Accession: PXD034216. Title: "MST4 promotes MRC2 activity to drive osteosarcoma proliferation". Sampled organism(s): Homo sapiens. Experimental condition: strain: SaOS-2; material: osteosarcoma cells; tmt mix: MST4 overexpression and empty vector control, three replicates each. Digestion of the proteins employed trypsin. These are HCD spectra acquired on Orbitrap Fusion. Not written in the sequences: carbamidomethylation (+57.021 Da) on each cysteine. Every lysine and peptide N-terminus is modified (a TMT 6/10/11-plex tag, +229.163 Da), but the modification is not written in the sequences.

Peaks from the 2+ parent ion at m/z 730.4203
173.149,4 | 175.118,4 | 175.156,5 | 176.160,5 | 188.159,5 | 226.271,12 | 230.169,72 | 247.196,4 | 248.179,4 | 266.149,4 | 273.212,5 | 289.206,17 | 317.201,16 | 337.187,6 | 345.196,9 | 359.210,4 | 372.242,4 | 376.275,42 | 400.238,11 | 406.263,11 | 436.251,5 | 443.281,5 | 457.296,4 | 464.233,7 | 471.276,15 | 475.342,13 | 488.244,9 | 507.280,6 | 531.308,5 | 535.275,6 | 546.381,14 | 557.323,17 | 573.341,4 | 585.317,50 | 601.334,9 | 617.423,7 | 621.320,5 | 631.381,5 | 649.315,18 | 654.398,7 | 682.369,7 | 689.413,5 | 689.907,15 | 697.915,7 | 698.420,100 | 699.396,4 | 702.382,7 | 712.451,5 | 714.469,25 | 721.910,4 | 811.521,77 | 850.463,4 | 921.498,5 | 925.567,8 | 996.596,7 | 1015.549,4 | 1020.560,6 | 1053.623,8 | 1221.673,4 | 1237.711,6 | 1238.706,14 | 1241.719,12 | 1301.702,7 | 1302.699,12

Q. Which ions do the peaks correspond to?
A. 376.275 -> y1 +K, 475.342 -> y2 +V, 546.381 -> y3 +A, 617.423 -> y4 +A, 714.469 -> y5 +P, 811.521 -> y6 +P, 406.263 -> y6 2+, 925.567 -> y7 +N, 996.596 -> y8 +A, 317.201 -> b1 +S, 464.233 -> b2 +M(ox), 535.275 -> b3 +A, 649.315 -> b4 +N, 400.238 -> b2-CH4SO, 471.276 -> b3-CH4SO, 585.317 -> b4-CH4SO, 682.369 -> b5-CH4SO, 850.463 -> b7-CH4SO, 921.498 -> b8-CH4SO, 1020.560 -> b9-CH4SO, 289.206 -> a1, 507.280 -> a3, 621.320 -> a4, 698.420 -> prec-CH4SO 2+, 721.910 -> prec-NH3 2+, 266.149 -> internal PPA, 337.187 -> internal PPAA, 436.251 -> internal PPAAV, 230.169 -> whole tag

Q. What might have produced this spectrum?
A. SM(ox)ANPPAAVK
Est. probability: 99%

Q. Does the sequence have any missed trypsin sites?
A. It has none.

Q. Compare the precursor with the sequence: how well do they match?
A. m/z (calc) = 730.4208; error = -0.7 ppm.

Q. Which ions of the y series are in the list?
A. y1, y2, y3, y4, y5, y6, y7 and y8.

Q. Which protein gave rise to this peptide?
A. Cytoplasmic dynein 1 heavy chain 1 (DYNC1H1, Q14204), residues 3309 to 3318.